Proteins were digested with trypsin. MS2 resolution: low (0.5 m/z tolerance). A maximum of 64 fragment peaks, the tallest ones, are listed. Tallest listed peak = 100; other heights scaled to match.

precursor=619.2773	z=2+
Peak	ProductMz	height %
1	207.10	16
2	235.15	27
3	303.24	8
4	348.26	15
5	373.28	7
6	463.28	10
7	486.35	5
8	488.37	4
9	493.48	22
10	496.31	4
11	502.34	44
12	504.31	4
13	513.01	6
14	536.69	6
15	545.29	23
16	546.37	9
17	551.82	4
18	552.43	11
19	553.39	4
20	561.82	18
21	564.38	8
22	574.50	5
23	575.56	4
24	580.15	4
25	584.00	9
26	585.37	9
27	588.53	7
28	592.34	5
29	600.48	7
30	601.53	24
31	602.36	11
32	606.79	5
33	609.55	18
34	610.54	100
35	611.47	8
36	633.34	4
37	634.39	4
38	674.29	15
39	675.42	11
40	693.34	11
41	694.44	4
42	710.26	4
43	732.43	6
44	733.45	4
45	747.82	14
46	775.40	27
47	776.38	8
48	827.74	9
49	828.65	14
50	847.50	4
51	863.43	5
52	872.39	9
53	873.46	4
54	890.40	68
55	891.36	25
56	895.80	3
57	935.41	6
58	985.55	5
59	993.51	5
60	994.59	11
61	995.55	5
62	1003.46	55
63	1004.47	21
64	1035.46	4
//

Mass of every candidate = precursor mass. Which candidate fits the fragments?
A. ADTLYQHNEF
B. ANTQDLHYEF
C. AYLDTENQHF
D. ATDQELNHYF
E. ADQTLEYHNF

The answer is C. b and y ions matched to peaks: 5 for A, 2 for B, 15 for C, 5 for D and 3 for E.

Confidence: 0.99
Explained peaks: {"a2": 207.10, "b2": 235.15, "y2": 303.24, "b3": 348.26, "b4": 463.28, "y8^2+": 502.34, "y4": 545.29, "y4 isotope": 546.37, "b5": 564.38, "y9^2+": 584.00, "p-H2O^2+": 610.54, "y5": 674.29, "b6": 693.34, "b6 isotope": 694.44, "y6": 775.40, "y6 isotope": 776.38, "y7-H2O": 872.39, "y7": 890.40, "y7 isotope": 891.36, "b8": 935.41, "y8-H2O": 985.55, "y8": 1003.46, "y8 isotope": 1004.47}